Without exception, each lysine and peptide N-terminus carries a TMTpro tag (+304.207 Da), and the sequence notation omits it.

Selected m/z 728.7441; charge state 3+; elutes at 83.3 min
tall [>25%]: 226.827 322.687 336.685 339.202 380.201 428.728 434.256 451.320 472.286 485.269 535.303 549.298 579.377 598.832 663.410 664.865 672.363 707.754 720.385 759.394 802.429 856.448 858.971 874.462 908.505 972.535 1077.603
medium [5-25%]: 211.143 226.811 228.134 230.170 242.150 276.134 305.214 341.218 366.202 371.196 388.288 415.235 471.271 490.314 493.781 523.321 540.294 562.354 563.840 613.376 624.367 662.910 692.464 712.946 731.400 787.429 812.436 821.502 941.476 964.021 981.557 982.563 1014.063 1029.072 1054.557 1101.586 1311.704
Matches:
#1 AFTYSLNYVELQK (90%)
PTMs: only the fixed ones | Molecular formula: C90[13C]14H160N18[15N]4O28 | Theoretical neutral mass: 2183.2124 Da | Precursor mass error: -0.9 ppm | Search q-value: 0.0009 | From protein: ABC-type dipeptide/oligopeptide/nickel transport systems (oppA, Q6MLN5) | Protein positions: 278-290 | Protein's organism: Bdellovibrio bacteriovorus | Observed mass: 2183.210 Da | Order not shown by the fragments: A1-F2, L6-N7, Y8-V9
Ion assignments: tag ion (305.214), y1 (451.320), b2 (523.321), y2-NH3 (562.354), y2 (579.377), b3 (624.367), y3 (692.464), b4 (787.429), y4 (821.502), b5-H2O (856.448), b5 (874.462), b7 (1101.586)

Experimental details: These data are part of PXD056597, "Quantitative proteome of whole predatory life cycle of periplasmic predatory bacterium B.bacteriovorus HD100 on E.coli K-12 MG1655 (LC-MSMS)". The sample was sourced from Bdellovibrio bacteriovorus HD100. Recorded for this sample: strain: HD100 and K-12 MG1655; material: cell pellet; genotype: wild type; medium: Ca/HEPES buffer. The protein sample was treated with trypsin for digestion. Instrument: Orbitrap Fusion Lumos.